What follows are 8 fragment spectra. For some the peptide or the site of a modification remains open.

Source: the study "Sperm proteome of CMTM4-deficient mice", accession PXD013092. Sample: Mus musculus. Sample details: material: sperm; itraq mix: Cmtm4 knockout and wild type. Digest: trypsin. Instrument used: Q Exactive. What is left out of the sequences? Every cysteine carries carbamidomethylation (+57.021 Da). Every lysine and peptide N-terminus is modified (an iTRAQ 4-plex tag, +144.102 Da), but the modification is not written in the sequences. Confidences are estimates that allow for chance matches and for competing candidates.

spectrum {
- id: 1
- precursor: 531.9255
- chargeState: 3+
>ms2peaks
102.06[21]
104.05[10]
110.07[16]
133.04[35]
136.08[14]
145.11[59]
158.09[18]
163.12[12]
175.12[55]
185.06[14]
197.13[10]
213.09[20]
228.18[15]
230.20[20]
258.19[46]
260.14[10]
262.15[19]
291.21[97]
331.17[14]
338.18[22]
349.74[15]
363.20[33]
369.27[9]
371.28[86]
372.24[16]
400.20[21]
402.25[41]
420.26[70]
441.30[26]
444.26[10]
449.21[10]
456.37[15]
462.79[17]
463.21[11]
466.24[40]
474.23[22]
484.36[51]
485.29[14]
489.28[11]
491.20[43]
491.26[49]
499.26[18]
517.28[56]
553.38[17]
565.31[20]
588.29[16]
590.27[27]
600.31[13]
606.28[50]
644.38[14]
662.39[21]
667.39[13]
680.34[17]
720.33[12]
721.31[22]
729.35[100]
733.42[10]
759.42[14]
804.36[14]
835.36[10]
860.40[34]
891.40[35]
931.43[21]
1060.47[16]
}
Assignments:
m/z 175.12: y1
m/z 262.15: y2
m/z 363.20: y3
m/z 491.26: y4
m/z 606.28: y5
m/z 721.31: y6
m/z 835.36: y7
m/z 258.19: b1
m/z 371.28: b2
m/z 484.36: b3
m/z 759.42: b5
m/z 158.09: y1-NH3
m/z 474.23: y4-NH3
m/z 230.20: a1
m/z 456.37: a3
m/z 133.04: C(cam) immonium
m/z 145.11: intact tag
Ranked matches: {"ILICDNN(deam)DQTSR": "90%", "ILICDN(deam)NDQTSR": "10%"}
These differ only in where the modification sits.
PTMs: deamidation on N7 | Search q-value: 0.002

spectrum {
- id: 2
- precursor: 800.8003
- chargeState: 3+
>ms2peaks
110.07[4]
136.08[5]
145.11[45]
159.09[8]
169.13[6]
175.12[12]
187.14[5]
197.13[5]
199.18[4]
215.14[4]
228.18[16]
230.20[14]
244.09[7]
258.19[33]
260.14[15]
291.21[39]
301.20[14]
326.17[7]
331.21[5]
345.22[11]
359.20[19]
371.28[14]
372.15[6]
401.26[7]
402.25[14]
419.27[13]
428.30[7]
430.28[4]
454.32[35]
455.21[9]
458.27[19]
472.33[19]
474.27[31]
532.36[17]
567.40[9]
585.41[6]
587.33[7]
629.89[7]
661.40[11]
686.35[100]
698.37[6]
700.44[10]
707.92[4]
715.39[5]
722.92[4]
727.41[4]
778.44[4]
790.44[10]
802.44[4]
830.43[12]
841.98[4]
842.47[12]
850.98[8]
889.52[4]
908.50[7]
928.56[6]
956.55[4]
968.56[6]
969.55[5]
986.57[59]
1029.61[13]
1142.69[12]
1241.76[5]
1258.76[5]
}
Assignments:
m/z 291.21: y1
m/z 419.27: y2
m/z 532.36: y3
m/z 661.40: y4
m/z 790.44: y5
m/z 889.52: y6
m/z 986.57: y7
m/z 1258.76: y8
m/z 629.89: y8++
m/z 722.92: y9++
m/z 850.98: y11++
m/z 908.50: y12++
m/z 258.19: b1
m/z 371.28: b2
m/z 472.33: b3
m/z 585.41: b4
m/z 700.44: b5
m/z 956.55: b7
m/z 707.92: b9++
m/z 401.26: y2-H2O
m/z 402.25: y2-NH3
m/z 968.56: y7-H2O
m/z 969.55: y7-NH3
m/z 778.44: y10-NH3++
m/z 841.98: y11-H2O++
m/z 842.47: y11-NH3++
m/z 454.32: b3-H2O
m/z 567.40: b4-H2O
m/z 230.20: a1
m/z 928.56: a7
m/z 169.13: internal PV-CO
m/z 187.14: internal IT-CO
m/z 197.13: internal PV
m/z 215.14: internal IT
m/z 244.09: internal N(deam)Q
m/z 326.17: internal PVE
m/z 372.15: internal N(deam)QQ
m/z 455.21: internal PVEE
m/z 159.09: W immonium
m/z 145.11: intact tag
Ranked matches: {"LITIN(deam)QQWKPVEELQK": "99%"}
PTMs: deamidation on N5 | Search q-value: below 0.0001

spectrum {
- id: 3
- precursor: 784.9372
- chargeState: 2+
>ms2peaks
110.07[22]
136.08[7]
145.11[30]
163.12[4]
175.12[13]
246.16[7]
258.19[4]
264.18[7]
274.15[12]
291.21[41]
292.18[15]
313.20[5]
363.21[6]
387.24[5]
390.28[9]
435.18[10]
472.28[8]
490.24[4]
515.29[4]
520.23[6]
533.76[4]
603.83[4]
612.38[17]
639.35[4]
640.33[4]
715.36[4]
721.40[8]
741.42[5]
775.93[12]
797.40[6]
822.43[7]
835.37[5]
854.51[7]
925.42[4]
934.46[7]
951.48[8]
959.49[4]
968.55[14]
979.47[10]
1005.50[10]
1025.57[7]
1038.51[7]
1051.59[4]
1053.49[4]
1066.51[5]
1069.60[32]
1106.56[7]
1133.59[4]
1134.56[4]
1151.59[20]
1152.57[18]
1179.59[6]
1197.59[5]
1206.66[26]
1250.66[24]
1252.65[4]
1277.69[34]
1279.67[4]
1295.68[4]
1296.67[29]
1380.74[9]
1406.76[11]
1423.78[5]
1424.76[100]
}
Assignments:
m/z 291.21: y1
m/z 390.28: y2
m/z 741.42: y5
m/z 854.51: y6
m/z 968.55: y7
m/z 1069.60: y8
m/z 1206.66: y9
m/z 603.83: y9++
m/z 1277.69: y10
m/z 639.35: y10++
m/z 292.18: b1
m/z 363.21: b2
m/z 715.36: b5
m/z 979.47: b7
m/z 490.24: b7++
m/z 1066.51: b8
m/z 533.76: b8++
m/z 1179.59: b9
m/z 1051.59: y8-H2O
m/z 264.18: a1
m/z 472.28: a3
m/z 951.48: a7
m/z 1038.51: a8
m/z 1151.59: a9
m/z 775.93: precursor-H2O++
m/z 110.07: H immonium
m/z 145.11: intact tag
Ranked matches: {"FAHTNIESLVK and a sodium ion in place of a proton (+21.982 Da), position not fixed by the fragments": "90%"}

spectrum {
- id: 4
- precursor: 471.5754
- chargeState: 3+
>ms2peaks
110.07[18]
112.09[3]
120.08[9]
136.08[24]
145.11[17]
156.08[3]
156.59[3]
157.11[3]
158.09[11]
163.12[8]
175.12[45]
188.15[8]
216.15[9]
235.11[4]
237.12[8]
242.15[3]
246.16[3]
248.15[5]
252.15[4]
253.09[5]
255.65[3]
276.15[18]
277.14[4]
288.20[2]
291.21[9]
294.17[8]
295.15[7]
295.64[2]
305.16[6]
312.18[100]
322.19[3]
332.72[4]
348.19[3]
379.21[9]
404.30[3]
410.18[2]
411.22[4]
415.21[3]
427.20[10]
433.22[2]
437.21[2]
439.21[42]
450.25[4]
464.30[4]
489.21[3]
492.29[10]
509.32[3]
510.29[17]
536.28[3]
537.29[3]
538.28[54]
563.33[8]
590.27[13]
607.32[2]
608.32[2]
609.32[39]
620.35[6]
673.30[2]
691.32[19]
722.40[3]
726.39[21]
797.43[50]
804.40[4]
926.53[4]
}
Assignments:
m/z 175.12: y1
m/z 312.18: y2
m/z 156.59: y2++
m/z 427.20: y3
m/z 590.27: y4
m/z 295.64: y4++
m/z 691.32: y5
m/z 804.40: y6
m/z 276.15: b1
m/z 439.21: b2
m/z 538.28: b3
m/z 609.32: b4
m/z 722.40: b5
m/z 157.11: y1-H2O
m/z 158.09: y1-NH3
m/z 294.17: y2-H2O
m/z 295.15: y2-NH3
m/z 410.18: y3-NH3
m/z 673.30: y5-H2O
m/z 248.15: a1
m/z 411.22: a2
m/z 510.29: a3
m/z 253.09: internal DH
m/z 110.07: H immonium
m/z 112.09: R-NH3 immonium
m/z 136.08: Y immonium
m/z 145.11: intact tag
Ranked matches: {"MYVALTYDHR": "99%"}
PTMs: only the fixed ones | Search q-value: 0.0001

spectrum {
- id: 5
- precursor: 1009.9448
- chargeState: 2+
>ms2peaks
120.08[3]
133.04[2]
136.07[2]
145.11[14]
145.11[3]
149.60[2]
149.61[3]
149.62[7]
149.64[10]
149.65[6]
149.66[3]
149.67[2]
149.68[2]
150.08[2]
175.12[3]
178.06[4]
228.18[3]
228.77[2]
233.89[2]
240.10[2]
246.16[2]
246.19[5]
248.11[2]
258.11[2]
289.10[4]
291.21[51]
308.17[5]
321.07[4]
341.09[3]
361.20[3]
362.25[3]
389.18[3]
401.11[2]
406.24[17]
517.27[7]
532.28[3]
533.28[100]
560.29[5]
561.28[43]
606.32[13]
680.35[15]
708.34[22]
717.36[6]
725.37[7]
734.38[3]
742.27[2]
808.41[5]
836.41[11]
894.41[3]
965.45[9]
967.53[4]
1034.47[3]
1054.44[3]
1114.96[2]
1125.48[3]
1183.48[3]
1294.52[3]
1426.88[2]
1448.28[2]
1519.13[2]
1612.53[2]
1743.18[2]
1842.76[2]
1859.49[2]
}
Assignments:
m/z 291.21: y1
m/z 406.24: y2
m/z 606.32: y4
m/z 734.38: y5
m/z 894.41: y6
m/z 1054.44: y7
m/z 1183.48: y8
m/z 308.17: b1
m/z 561.28: b4
m/z 708.34: b5
m/z 836.41: b6
m/z 965.45: b7
m/z 1125.48: b8
m/z 517.27: y3-H2O
m/z 717.36: y5-NH3
m/z 1294.52: y9-NH3
m/z 533.28: a4
m/z 680.35: a5
m/z 808.41: a6
m/z 240.10: internal QE-H2O
m/z 258.11: internal QE
m/z 289.10: internal CQ
m/z 321.07: internal CC
m/z 120.08: F immonium
m/z 133.04: C(cam) immonium
m/z 136.07: Y immonium
m/z 145.11: intact tag
Ranked matches: {"YN(-nh3)GVFQECCQAEDK": "70%"}

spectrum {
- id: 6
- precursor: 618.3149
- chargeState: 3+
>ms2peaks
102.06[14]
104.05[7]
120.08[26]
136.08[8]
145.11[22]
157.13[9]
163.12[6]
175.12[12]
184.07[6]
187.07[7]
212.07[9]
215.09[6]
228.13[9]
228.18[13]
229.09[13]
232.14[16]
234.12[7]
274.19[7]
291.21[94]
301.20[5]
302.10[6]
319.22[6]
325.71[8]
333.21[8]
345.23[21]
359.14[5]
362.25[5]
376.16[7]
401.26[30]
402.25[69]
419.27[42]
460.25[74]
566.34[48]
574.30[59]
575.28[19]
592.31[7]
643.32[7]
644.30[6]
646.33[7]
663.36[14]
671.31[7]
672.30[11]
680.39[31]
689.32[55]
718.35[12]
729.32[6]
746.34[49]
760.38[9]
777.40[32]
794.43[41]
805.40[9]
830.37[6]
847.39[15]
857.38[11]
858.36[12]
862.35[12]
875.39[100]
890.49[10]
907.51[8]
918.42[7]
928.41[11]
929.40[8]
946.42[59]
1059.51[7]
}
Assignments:
m/z 291.21: y1
m/z 419.27: y2
m/z 566.34: y3
m/z 680.39: y4
m/z 794.43: y5
m/z 907.51: y6
m/z 232.14: b1
m/z 345.23: b2
m/z 460.25: b3
m/z 574.30: b4
m/z 689.32: b5
m/z 746.34: b6
m/z 875.39: b7
m/z 946.42: b8
m/z 1059.51: b9
m/z 274.19: y1-NH3
m/z 401.26: y2-H2O
m/z 402.25: y2-NH3
m/z 663.36: y4-NH3
m/z 777.40: y5-NH3
m/z 890.49: y6-NH3
m/z 671.31: b5-H2O
m/z 672.30: b5-NH3
m/z 729.32: b6-NH3
m/z 857.38: b7-H2O
m/z 858.36: b7-NH3
m/z 928.41: b8-H2O
m/z 929.40: b8-NH3
m/z 718.35: a6
m/z 847.39: a7
m/z 187.07: internal GE
m/z 228.13: internal LN
m/z 229.09: internal NN
m/z 302.10: internal N(deam)GE
m/z 376.16: internal NNF
m/z 102.06: E immonium
m/z 120.08: F immonium
m/z 145.11: intact tag
Ranked matches: {"SLDNN(deam)GEALNNFQK": "70%", "SLDN(deam)NGEALNNFQK": "25%"}
These differ only in where the modification sits.

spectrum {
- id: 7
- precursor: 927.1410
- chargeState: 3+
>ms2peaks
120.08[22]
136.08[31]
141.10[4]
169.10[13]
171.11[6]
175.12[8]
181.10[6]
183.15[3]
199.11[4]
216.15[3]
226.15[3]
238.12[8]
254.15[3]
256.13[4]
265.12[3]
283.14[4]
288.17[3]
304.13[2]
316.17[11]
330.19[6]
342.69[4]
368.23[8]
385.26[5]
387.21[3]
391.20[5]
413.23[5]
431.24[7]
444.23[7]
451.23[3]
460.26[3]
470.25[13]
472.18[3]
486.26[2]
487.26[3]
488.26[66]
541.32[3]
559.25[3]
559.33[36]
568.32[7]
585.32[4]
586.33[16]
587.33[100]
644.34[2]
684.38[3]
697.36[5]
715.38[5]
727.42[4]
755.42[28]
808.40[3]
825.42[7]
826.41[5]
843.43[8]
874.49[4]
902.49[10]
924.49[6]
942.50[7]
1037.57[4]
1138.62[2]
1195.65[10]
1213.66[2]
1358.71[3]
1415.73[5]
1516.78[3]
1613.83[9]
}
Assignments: none made
Ranked matches: none found

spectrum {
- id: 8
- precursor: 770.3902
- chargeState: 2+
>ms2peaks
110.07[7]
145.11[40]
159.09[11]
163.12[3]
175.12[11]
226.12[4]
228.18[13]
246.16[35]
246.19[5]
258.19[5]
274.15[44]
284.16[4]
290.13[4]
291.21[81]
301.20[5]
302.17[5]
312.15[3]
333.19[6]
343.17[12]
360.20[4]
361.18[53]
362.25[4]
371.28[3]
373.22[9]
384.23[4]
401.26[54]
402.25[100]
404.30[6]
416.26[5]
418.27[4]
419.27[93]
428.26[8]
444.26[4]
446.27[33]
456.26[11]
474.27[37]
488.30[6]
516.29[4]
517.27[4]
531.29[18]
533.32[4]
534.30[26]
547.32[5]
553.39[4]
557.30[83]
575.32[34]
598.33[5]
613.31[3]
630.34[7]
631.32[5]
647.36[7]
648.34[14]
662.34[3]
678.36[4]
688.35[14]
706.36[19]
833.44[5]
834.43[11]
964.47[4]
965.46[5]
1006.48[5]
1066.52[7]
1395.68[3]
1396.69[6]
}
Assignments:
m/z 291.21: y1
m/z 419.27: y2
m/z 534.30: y3
m/z 648.34: y4
m/z 834.43: y5
m/z 965.46: y6
m/z 1066.52: y7
m/z 274.15: b1
m/z 361.18: b2
m/z 474.27: b3
m/z 575.32: b4
m/z 706.36: b5
m/z 1006.48: b7
m/z 401.26: y2-H2O
m/z 402.25: y2-NH3
m/z 516.29: y3-H2O
m/z 517.27: y3-NH3
m/z 630.34: y4-H2O
m/z 631.32: y4-NH3
m/z 343.17: b2-H2O
m/z 456.26: b3-H2O
m/z 557.30: b4-H2O
m/z 688.35: b5-H2O
m/z 246.16: a1
m/z 333.19: a2
m/z 446.27: a3
m/z 547.32: a4
m/z 678.36: a5
m/z 284.16: internal SLT-H2O
m/z 302.17: internal SLT
m/z 159.09: W immonium
m/z 145.11: intact tag
Ranked matches: {"ESLTMWNN(deam)QK": "99%"}
PTMs: deamidation on N8 | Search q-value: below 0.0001